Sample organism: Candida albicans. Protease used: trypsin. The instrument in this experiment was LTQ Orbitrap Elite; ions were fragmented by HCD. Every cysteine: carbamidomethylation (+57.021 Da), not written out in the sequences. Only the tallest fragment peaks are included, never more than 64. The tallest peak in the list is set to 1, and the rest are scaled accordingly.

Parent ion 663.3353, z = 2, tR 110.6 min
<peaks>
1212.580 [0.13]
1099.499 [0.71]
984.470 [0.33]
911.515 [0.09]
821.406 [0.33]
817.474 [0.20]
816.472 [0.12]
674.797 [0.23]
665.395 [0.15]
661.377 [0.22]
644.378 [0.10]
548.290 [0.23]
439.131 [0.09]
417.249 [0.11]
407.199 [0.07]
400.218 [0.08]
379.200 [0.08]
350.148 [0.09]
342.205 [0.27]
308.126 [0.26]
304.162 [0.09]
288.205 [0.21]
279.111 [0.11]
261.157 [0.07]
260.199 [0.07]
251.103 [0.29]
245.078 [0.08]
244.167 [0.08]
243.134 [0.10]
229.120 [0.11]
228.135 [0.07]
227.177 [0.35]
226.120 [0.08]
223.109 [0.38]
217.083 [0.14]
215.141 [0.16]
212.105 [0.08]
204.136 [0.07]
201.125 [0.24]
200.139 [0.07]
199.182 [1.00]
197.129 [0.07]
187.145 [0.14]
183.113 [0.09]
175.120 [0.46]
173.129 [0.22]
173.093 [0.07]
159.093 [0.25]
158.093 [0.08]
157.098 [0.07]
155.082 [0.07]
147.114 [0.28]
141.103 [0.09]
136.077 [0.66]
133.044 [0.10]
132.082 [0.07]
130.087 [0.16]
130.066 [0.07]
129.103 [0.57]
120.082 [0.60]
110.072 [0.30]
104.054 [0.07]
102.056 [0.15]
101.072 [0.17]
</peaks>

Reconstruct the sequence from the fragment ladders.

For precursor m/z 663.3353 and charge 2+: neutral mass 1324.656 Da.

The y series goes from the C-terminus, and its starting value is water plus a proton (19.018):
y1 175.120: +156.102 = R
y2 304.162: +129.042 = E
y3 417.249: +113.087 = L/I
y4 548.290: +131.041 = M
y5 661.377: +113.087 = L/I
y6 821.406: +160.029 = C(+57.02)
y7 984.470: +163.064 = Y
y8 1099.499: +115.029 = D
y9 1212.580: +113.081 = L/I
Remainder from the last y ion to MH+: 113.08 = L/I

b ions, from the N-terminus, starting at a proton (1.007):
b2 227.177: +226.170 = a gap consistent with L/I + L/I
b3 342.205: +115.028 = D

The match is the peptide LLDYCLMIER. Its calculated mass is 1324.652 Da. Telling L from I takes more than these masses.

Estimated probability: 0.99
Peak assignments:
199.182,a2
1099.499,y8
136.077,imm. Y
175.120,y1
227.177,b2
984.470,y7
821.406,y6
342.205,b3
201.125,internal-LD-CO
548.290,y4
661.377,y5
215.141,internal-IE-CO
102.056,imm. E
1212.580,y9
229.120,internal-LD
417.249,y3
243.134,internal-IE
133.044,imm. C(cam)
304.162,y2
439.131,internal-DYC
158.093,y1-NH3
400.218,y3-NH3
104.054,imm. M